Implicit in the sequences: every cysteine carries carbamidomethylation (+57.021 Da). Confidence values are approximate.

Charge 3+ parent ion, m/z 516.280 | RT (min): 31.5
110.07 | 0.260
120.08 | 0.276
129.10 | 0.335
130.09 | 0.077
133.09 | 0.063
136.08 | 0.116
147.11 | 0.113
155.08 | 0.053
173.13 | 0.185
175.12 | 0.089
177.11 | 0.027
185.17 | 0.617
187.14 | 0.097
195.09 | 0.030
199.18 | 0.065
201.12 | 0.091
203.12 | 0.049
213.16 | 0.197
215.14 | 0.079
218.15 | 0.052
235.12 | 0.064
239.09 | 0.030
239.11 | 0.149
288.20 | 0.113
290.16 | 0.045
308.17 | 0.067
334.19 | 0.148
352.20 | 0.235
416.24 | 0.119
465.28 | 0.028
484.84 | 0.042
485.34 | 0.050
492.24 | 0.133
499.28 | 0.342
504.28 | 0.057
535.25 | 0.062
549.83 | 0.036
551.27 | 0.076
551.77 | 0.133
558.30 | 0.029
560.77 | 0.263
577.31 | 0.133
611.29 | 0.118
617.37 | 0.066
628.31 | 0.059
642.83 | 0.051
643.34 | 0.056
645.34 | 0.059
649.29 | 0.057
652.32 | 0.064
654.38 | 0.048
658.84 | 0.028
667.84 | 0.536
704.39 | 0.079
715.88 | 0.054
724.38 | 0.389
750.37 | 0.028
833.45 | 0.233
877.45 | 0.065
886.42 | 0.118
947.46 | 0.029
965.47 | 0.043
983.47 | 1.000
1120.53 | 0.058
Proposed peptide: VLLTHPSFTSESTK
P(correct): 0.90
Share of listed intensity explained: 67%; Protein match: DNA polymerase beta (POLB, P06746); Species: Homo sapiens; Neutral mass: 1545.818 Da; Residues the ladder does not order: S7-F8, S10-T13
Peak labels:
H immonium: 110.07
F immonium: 120.08
y1-H2O: 129.10
y1-NH3: 130.09
y1: 147.11
a2: 185.17
int LT-CO: 187.14
b2: 213.16
int LT: 215.14
int HP: 235.12
int TH: 239.11
int LTH-H2O: 334.19
int LTH: 352.20
int LLTH: 465.28
y9²⁺: 492.24
y5: 551.27
y10-H2O²⁺: 551.77
y10²⁺: 560.77
y11²⁺: 611.29
y6: 652.32
y12-H2O²⁺: 658.84
y12²⁺: 667.84
y13²⁺: 724.38
y8: 886.42
y9-H2O: 965.47
y9: 983.47
y10: 1120.53

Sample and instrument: Biological source: Homo sapiens. The data were collected using HCD fragmentation.